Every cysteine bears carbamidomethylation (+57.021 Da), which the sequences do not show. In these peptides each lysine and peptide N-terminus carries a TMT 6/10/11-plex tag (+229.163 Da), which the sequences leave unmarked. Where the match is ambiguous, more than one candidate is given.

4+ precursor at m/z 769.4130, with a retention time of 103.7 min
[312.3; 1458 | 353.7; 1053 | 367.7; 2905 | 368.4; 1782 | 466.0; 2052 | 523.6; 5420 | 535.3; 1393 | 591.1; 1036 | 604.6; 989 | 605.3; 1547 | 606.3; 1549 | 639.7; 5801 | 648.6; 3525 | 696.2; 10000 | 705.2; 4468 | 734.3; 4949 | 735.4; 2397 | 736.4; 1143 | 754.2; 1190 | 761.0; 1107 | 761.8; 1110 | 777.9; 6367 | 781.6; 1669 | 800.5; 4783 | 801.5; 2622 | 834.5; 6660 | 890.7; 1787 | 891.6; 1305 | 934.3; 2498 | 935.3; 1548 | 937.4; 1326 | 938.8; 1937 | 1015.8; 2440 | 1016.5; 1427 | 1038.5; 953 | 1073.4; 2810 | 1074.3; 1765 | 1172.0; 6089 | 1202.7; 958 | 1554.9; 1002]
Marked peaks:
y(8) 800.5
y(9) +H 937.4
y(10) +T 1038.5
y(15)²⁺ 777.9
y(17)²⁺ +II 890.7
y(18)²⁺ +S 934.3
y(19)²⁺ +Y 1015.8
y(20)²⁺ +D 1073.4
b(3) +APH 535.3
b(4) +A 606.3
b(5) +Q 734.3
b(5)²⁺ 367.7
b(7)²⁺ +PV 466.0
b(8)²⁺ +D 523.6
b(9)²⁺ +Y 604.6
b(10)²⁺ +S 648.6
b(11)²⁺ +I 705.2
b(12)²⁺ +I 761.8
b(5)+i 735.4
y(8)+i 801.5
Peptide call: APHAQPVDYSIIPGVVYTHPEVGSVGR (confident)
Modifications: only the fixed ones
Theoretical neutral mass: 3073.6188 Da
Mass error: +1.3 ppm
Share of listed intensity explained: 53%
Bonds covered: 12 of 26
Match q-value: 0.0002
Neutral mass: 3073.623 Da
Residues whose order the peaks leave open: A1-H3, P6-V7, P13-Y17, P20-R27

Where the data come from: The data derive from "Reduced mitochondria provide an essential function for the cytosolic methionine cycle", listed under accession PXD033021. This sample is of Paratrimastix pyriformis origin. The sample: material: cells; tmt channels: differential centrifugation subcellular fractions (LOPIT). Digestion was done with trypsin. The mass spectrometer used was Orbitrap Fusion, with CID as the fragmentation method. Fragment masses are of low resolution, good to about 0.5 m/z.